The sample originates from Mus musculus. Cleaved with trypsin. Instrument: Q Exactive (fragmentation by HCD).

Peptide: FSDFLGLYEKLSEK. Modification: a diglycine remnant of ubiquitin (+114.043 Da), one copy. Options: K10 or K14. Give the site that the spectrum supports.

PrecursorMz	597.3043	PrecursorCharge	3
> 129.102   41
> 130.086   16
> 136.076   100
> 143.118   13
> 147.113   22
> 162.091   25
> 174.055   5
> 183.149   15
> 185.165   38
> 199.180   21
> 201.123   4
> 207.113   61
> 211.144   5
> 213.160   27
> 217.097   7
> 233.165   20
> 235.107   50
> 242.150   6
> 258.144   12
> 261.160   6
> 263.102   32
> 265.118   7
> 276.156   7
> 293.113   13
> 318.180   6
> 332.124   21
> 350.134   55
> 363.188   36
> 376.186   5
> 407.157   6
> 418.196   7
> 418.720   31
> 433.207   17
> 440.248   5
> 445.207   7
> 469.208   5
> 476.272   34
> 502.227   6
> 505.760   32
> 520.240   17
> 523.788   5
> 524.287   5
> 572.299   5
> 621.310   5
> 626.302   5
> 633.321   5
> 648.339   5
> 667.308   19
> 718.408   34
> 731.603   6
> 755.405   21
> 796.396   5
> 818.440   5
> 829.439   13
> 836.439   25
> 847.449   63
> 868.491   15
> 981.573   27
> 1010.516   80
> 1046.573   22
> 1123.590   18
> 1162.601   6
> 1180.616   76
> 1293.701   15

Assigned site K10: FSDFLGLYEK[GG]LSEK. For y1+ at 147.113, y3+ at 363.188 and y4+ at 476.272, K10 gives a match and placement on K14 gives none.

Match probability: 99%
Explained peaks: 147.113 -> y1+ | 276.156 -> y2+ | 363.188 -> y3+ | 476.272 -> y4+ | 718.408 -> y5+ | 847.449 -> y6+ | 1010.516 -> y7+ | 505.760 -> y7++ | 1123.590 -> y8+ | 1180.616 -> y9+ | 1293.701 -> y10+ | 235.107 -> b2+ | 350.134 -> b3+ | 667.308 -> b6+ | 129.102 -> y1-H2O+ | 130.086 -> y1-NH3+ | 258.144 -> y2-H2O+ | 829.439 -> y6-H2O+ | 1162.601 -> y9-H2O+ | 217.097 -> b2-H2O+ | 332.124 -> b3-H2O+ | 207.113 -> a2+ | 201.123 -> internal LS | 233.165 -> internal FL-CO | 261.160 -> internal FL | 263.102 -> internal DF | 265.118 -> internal YE-CO | 293.113 -> internal YE | 318.180 -> internal FLG | 376.186 -> internal DFL | 433.207 -> internal DFLG | 572.299 -> internal EK[GG]LS | 648.339 -> internal LYEK[GG] | 136.076 -> Y immonium